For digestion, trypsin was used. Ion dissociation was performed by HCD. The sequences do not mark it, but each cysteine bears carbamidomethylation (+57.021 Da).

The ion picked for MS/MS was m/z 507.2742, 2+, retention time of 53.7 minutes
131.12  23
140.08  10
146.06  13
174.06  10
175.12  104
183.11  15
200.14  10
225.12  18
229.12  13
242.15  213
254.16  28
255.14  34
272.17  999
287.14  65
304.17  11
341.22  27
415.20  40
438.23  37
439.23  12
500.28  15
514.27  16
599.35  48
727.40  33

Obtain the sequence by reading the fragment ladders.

With m/z 507.2742 and charge 2+, the precursor has a neutral mass of 1012.534 Da.

Here is the y series, read from the C-terminus and starting from water plus a proton (19.018):
y1 175.12: +156.10 = R
y2 272.17: +97.05 = P
y4 500.28: +228.11 = maybe D + L/I, or E + V, or M + P; order not shown
y5 599.35: +99.07 = V
y6 727.40: +128.05 = Q
From the end of the y ladder to the whole peptide (MH+): 286.14 = an unread stretch

With a proton (1.007) as the starting point, the b ladder from the N-terminus reads:
b1 174.06: +173.05 = M with the terminal +42.01
b2 287.14: +113.08 = L/I
b3 415.20: +128.06 = Q
b4 514.27: +99.07 = V

That gives [Acetyl]-MLQV{228.11}PR; these steps do not settle the rest. L is written for L/I.

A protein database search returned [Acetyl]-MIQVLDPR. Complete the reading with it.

228.11 = LD (calculated 228.111)
Peptide mass: 1012.538 Da (calculated).

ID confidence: very high, 99%
Explained peaks:
  272.17 y2
  242.15 internal-IQ
  175.12 y1
  287.14 b2
  599.35 y5
  415.20 b3
  255.14 y2-NH3
  727.40 y6
  254.16 y2-H2O
  341.22 internal-IQV
  514.27 b4
  500.28 y4
  229.12 internal-LD
  146.06 a1
  174.06 b1